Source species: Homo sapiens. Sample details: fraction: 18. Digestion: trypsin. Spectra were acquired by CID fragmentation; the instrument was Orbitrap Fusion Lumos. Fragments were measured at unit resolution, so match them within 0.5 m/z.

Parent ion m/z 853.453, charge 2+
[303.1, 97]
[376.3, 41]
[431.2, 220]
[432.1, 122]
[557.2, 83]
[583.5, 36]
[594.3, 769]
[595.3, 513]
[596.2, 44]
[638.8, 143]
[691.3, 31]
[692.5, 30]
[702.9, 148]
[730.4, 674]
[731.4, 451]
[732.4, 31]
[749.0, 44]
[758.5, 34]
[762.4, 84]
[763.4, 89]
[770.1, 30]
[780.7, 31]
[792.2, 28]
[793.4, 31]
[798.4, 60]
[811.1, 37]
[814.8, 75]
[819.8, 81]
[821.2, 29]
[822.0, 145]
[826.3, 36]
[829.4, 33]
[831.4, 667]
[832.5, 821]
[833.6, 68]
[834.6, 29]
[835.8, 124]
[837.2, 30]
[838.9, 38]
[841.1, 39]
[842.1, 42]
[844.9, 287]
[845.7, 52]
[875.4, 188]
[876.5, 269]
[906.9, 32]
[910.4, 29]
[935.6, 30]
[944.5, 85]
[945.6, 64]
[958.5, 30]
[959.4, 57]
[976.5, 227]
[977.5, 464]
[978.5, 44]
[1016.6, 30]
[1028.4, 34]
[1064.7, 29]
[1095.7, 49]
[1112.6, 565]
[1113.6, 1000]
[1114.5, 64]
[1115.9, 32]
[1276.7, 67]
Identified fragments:
376.3 → y_1 +K[+229.1629]
730.4 → y_4 +PEQ
831.4 → y_5 +T
944.5 → y_6 +L
1112.6 → y_8 +PA
557.2 → y_8^2
638.8 → y_9^2 +Y
702.9 → y_10^2 +Q
303.1 → b_2 +[+42.0106]-PY
431.2 → b_3 +Q
594.3 → b_4 +Y
691.3 → b_5 +P
762.4 → b_6 +A
875.4 → b_7 +L
976.5 → b_8 +T
1095.7 → y_8-17
958.5 → b_8-18
959.4 → b_8-17
945.6 → y_6 isotope
Leading candidate: [+42.0106]-PYQYPALTPEQK[+229.1629] (almost certain, 99%)
Monoisotopic mass: 1704.8926 Da; Explained intensity: 43%; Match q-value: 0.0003; Organism: Homo sapiens; Neutral mass: 1704.891 Da; Order not fixed by the main ion series: P1-Y2, P9-Q11